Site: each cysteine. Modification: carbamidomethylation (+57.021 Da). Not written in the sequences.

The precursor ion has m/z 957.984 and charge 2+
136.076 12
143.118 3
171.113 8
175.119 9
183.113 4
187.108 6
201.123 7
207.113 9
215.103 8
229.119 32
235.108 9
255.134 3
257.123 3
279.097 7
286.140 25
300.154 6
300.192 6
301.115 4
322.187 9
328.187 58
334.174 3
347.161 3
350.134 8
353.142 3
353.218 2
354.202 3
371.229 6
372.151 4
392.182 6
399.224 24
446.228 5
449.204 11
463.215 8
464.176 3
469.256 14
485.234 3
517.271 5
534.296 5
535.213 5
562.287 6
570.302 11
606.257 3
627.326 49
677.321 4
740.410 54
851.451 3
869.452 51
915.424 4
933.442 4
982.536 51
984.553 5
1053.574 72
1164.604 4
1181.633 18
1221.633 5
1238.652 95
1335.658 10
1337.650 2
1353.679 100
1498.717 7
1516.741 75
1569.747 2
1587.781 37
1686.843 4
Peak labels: y1 = 175.12, y2 = 322.19, y3 = 469.26, y4 = 570.30, y5 = 627.33, y6 = 740.41, y7 = 869.45, y8 = 982.54, y9 = 1053.57, y10 = 1181.63, y11 = 1238.65, y12 = 1353.68, y13 = 1516.74, y14 = 1587.78, y15 = 1686.84, b2 = 229.12, b3 = 328.19, b4 = 399.22, b5 = 562.29, b6 = 677.32, y10-NH3 = 1164.60, y11-NH3 = 1221.63, y12-H2O = 1335.66, b9-H2O = 915.42, a2 = 201.12, a3 = 300.19, a4 = 371.23, a5 = 534.30, internal VA-CO = 143.12, internal VA = 171.11, internal DV-CO = 187.11, internal AY-CO = 207.11, internal DV = 215.10, internal AY = 235.11, internal GQA = 257.12, internal YD = 279.10, internal DVA = 286.14, internal ELG = 300.15, internal DGQ = 301.12, internal VAY = 334.17, internal AYD = 350.13, internal DGQA = 372.15, internal DVAY = 449.20, internal YDGQ = 464.18, immonium Y = 136.08
Proposed peptides:
  LDVAYDGQALELGTFFR (prob. 99%)
Mods: none
Elemental formula: C88H131N21O27
Intensity explained: 93%
Backbone bonds with an ion: 15 of 16
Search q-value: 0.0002
Species: Verticillium dahliae
Observed mass: 1913.953 Da
Residues the ladder does not order: L1-D2

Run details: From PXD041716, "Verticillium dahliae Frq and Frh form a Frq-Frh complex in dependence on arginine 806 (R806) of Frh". The biological material was derived from Verticillium dahliae JR2. The sample: strain: JR2; material: mycelium; medium: simulated xylem medium; time: 2 days; extract: GFP pull-down eluate. The proteins had been digested by trypsin. Instrument | Q Exactive HF. Fragments with a clear isotope pattern were recalculated as singly charged ions.